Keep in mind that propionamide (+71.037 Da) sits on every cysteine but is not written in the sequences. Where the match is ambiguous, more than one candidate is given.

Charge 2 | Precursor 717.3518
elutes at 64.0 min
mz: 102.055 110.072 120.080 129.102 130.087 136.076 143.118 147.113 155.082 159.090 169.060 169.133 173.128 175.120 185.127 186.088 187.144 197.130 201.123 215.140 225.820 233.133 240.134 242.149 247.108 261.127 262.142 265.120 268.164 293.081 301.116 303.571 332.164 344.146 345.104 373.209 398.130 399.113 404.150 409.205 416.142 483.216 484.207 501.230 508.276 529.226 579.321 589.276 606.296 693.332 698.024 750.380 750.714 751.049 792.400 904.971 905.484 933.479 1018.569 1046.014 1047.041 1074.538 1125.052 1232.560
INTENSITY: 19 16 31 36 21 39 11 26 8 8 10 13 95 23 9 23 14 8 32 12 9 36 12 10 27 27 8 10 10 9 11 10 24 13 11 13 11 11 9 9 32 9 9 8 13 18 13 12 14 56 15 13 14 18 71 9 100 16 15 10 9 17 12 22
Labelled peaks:
| m/z | ion |
|---|---|
| 175.12 | y(1) +R |
| 606.30 | y(4) +W[+31.9898]VN |
| 693.33 | y(5) +S |
| 792.40 | y(6) +V |
| 905.48 | y(7) +I |
| 1018.57 | y(8) +I |
| 186.09 | b(2) +AN |
| 301.12 | b(3) +D |
| 416.14 | b(4) +D |
| 529.23 | b(5) +I |
| 589.28 | y(4)-NH3 |
| 169.06 | b(2)-NH3 |
| 398.13 | b(4)-H2O |
| 399.11 | b(4)-NH3 |
| 501.23 | a(5) |
| 344.15 | internal DDI |
| 345.10 | internal NDD |
| 159.09 | immonium W |
Proposed peptide: ANDDIIVSW[+31.9898]VNR
How sure: 85%
Elemental formula: C61H96N18O22
Theoretical neutral mass: 1432.6947 Da
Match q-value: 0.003
Measured neutral mass: 1432.689 Da
Order not shown by the fragments: A1-N2, W9-N11

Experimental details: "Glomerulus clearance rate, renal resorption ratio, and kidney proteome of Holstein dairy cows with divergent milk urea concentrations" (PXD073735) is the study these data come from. Organism of origin: Bos taurus. Experimental condition: strain: German Holstein; material: kidney cortex and medulla; medium: total mixed ration, 15% crude protein. The protease here was trypsin. What were the spectra measured on? Q Exactive HF.